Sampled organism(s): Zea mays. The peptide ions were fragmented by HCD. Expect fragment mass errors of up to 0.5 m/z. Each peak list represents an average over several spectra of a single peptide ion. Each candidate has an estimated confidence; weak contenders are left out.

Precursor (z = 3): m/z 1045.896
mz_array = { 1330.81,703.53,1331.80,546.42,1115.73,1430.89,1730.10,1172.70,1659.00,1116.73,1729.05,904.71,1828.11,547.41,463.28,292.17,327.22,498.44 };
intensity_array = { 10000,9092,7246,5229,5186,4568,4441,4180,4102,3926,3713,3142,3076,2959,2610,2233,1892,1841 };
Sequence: ITYADLYQLAGVVAVEVTGGPTVDFVPGRK
Confidence in the match: 0.60
Ions assigned: 546.42 b_5-H2O+, 703.53 y_6+, 1115.73 y_10+, 1116.73 y_10+ M+1, 1172.70 y_11+, 1330.81 y_13+, 1331.80 y_13+ M+1, 1729.05 y_17+, 1730.10 y_17+ M+1, 1828.11 y_18+